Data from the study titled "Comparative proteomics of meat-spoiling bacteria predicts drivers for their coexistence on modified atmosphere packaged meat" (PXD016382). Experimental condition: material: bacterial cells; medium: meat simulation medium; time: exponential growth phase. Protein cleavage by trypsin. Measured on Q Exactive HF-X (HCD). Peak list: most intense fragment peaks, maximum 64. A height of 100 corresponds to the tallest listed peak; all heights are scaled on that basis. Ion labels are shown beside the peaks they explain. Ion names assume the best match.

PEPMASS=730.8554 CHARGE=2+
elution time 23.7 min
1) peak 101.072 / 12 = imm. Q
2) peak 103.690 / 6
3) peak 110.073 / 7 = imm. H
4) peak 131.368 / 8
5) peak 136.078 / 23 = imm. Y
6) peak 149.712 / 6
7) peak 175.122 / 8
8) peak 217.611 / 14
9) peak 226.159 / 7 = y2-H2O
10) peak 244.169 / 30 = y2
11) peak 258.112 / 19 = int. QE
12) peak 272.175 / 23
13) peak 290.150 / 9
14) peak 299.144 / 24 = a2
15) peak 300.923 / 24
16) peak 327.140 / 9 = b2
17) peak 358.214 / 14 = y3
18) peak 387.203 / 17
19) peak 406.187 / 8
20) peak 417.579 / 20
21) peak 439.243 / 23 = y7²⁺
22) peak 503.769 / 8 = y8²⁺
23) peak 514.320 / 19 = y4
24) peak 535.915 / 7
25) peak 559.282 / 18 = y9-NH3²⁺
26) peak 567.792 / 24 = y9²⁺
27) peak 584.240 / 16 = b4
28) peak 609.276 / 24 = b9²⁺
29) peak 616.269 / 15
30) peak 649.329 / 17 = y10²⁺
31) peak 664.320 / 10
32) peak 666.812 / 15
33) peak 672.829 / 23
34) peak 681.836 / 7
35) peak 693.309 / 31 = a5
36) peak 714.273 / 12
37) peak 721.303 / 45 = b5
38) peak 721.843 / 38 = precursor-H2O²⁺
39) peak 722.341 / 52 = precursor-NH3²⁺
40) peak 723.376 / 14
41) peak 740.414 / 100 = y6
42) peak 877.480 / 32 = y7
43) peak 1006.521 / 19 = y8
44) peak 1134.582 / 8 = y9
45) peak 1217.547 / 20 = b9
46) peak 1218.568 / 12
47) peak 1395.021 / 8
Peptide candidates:
#1 YYQEHPERNPK [firm]
Mods: none
Theoretical neutral mass: 1459.6844 Da
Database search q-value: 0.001
Cleavage: one end was not made by the enzyme
Stretches of unproven order: P6-E7, P10-K11